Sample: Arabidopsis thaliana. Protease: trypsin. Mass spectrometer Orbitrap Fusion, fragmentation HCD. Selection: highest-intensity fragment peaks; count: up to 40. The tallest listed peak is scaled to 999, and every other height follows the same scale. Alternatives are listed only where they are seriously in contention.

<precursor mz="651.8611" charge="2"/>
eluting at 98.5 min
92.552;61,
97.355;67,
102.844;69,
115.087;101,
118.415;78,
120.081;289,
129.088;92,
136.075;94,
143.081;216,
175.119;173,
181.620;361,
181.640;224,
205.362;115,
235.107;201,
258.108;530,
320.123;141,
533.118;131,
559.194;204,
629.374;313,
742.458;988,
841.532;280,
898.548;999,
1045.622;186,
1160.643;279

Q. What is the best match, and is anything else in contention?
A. AADFGVINNLIR (confidence 99%)

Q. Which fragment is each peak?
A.
175.119: y1 +R
629.374: y5
742.458: y6 +I
841.532: y7 +V
898.548: y8 +G
1045.622: y9 +F
1160.643: y10 +D
143.081: b2 +AA
258.108: b3 +D
115.087: a2
320.123: internal-DFG
120.081: immonium F

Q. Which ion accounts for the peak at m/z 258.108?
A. The peak at m/z 258.108 is assigned to b3, which represents the first 3 residues (AAD), charge 1+.

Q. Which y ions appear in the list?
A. y1, y5, y6, y7, y8, y9 and y10.